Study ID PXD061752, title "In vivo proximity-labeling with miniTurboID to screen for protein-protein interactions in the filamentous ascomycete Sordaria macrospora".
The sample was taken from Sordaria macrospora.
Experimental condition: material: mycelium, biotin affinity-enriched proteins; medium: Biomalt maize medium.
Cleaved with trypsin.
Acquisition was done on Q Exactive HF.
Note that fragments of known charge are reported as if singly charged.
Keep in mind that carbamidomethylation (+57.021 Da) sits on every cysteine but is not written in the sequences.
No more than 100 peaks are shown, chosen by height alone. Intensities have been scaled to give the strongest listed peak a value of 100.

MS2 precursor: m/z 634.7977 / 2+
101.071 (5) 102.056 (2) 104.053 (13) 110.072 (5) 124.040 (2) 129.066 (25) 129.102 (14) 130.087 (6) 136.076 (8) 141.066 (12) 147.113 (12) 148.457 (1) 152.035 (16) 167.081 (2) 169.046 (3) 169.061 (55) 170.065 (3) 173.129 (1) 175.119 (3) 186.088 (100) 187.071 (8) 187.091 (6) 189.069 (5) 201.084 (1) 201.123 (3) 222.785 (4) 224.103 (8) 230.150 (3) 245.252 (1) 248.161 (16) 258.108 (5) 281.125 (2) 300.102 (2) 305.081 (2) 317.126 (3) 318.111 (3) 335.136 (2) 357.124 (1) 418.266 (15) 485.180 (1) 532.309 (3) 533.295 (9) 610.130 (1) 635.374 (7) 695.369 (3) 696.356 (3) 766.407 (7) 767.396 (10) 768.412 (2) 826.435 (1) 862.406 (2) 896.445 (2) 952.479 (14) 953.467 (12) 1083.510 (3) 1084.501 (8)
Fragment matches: [(147.11, "y(1) +K"), (248.16, "y(2) +T"), (418.27, "y(4) +GI"), (532.31, "y(5) +N"), (695.37, "y(6) +Y"), (766.41, "y(7) +A"), (952.48, "y(9) +GE"), (1083.51, "y(10) +M"), (186.09, "b(2) +GQ"), (317.13, "b(3) +M"), (129.10, "y(1)-18"), (130.09, "y(1)-17"), (230.15, "y(2)-18"), (169.06, "b(2)-17"), (300.10, "b(3)-17"), (357.12, "b(4)-17"), (485.18, "b(5)-18"), (187.07, "int GE"), (189.07, "int MG"), (258.11, "int GEA"), (318.11, "int MGE"), (335.14, "int YNG"), (101.07, "immonium Q"), (102.06, "immonium E"), (104.05, "immonium M"), (136.08, "immonium Y"), (170.07, "b(2)-17 M+1"), (187.09, "b(2) M+1")]
Best match: GQMGEAYNGITK, probability 99%
Formula: C53H85N15O19S; Matched intensity: 68%; Backbone bonds with an ion: 8 of 11; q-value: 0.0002; Species: Sordaria macrospora